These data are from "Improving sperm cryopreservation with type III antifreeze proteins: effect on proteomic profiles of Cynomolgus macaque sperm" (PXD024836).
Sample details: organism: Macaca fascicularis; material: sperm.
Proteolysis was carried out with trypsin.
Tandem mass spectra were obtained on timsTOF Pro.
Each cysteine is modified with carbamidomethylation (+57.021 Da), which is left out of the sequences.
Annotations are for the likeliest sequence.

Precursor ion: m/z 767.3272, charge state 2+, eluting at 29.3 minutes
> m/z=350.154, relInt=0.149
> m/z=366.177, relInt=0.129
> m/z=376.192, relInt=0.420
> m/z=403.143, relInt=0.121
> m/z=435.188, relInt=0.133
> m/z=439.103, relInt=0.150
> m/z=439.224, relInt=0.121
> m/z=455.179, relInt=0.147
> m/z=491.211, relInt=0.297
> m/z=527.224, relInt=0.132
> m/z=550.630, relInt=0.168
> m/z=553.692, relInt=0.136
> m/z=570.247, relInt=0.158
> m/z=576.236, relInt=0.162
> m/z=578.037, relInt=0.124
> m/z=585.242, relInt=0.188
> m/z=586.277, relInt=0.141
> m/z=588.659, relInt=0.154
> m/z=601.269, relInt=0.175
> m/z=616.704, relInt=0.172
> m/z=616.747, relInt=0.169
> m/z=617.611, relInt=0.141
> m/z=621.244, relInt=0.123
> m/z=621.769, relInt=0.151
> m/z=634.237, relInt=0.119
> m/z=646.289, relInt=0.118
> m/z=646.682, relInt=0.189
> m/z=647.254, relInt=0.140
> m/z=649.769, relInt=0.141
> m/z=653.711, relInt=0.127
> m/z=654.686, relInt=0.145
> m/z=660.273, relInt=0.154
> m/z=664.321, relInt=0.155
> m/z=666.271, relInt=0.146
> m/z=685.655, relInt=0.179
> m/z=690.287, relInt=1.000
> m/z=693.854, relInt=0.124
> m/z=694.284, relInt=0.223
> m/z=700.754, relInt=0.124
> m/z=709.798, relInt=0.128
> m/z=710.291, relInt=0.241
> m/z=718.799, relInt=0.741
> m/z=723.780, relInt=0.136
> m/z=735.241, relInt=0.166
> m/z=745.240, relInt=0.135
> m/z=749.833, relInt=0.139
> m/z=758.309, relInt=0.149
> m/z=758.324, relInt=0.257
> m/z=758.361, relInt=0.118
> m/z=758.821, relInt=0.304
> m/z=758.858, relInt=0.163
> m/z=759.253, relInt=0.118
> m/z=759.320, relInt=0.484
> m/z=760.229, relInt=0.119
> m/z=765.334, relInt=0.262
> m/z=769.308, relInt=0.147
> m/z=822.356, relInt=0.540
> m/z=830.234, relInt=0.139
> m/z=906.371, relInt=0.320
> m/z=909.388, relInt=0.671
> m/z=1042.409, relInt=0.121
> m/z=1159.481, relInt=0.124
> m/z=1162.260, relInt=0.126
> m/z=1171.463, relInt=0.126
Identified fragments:
376.19 → y3
491.21 → y4
765.33 → y6
822.36 → y7
909.39 → y8
690.29 → y12^2
718.80 → y13^2
366.18 → b4
906.37 → b9
576.24 → y10-NH3^2
709.80 → y13-H2O^2
710.29 → y13-NH3^2
694.28 → b7-H2O
758.32 → parent-H2O^2
758.82 → parent-NH3^2
759.32 → parent-NH3^2 isotope
Possible sequences: {"PGPNQMSGHHDSNR": 0.99}
Chemical formula: C60H92N24O22S; Calculated mass: 1532.6539 Da; Mass error: -9.1 ppm; Bond coverage: 9 of 13; Observed mass: 1532.640 Da; Termini: one end was not made by the enzyme